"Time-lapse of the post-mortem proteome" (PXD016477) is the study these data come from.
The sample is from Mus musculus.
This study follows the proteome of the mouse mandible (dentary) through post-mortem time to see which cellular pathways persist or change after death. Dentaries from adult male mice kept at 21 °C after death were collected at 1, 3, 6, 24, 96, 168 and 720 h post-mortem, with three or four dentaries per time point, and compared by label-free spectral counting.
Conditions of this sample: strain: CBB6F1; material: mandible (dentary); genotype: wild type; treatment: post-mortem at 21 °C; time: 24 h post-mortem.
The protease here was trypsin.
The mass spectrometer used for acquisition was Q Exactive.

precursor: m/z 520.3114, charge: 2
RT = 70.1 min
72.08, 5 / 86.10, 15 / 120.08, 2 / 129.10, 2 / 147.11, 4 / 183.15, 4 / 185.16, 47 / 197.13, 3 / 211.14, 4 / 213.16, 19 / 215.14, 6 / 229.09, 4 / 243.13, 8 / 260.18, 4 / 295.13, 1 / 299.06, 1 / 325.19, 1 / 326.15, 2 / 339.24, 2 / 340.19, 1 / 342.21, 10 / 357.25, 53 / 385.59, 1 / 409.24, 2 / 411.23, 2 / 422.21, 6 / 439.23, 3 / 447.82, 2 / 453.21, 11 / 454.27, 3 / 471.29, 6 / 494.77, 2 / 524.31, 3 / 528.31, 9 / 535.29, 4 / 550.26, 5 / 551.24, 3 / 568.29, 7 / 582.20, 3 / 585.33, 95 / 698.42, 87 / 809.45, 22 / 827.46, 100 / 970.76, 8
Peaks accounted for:
| m/z | ion |
|---|---|
| 147.11 | y1 +K |
| 357.25 | y3 +PL |
| 471.29 | y4 +N |
| 528.31 | y5 +G |
| 585.33 | y6 +G |
| 698.42 | y7 +L |
| 827.46 | y8 +E |
| 213.16 | b2 +VI |
| 342.21 | b3 +E |
| 129.10 | y1-H2O |
| 339.24 | y3-H2O |
| 454.27 | y4-NH3 |
| 809.45 | y8-H2O |
| 185.16 | a2 |
| 183.15 | internal PL-CO |
| 211.14 | internal PL |
| 215.14 | internal IE-CO |
| 229.09 | internal GGN |
| 243.13 | internal IE |
| 325.19 | internal NPL |
| 326.15 | internal GGNP |
| 72.08 | V immonium |
| 86.10 | L/I immonium |
Proposed peptide: VIELGGNPLK, probability 99%
Molecular formula: C47H82N12O14; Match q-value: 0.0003; From protein: Decorin (Dcn, P28654); Residues: 173-182; Peptide ends: one end was not made by the enzyme; Residues the ladder does not order: V1-I2, P8-L9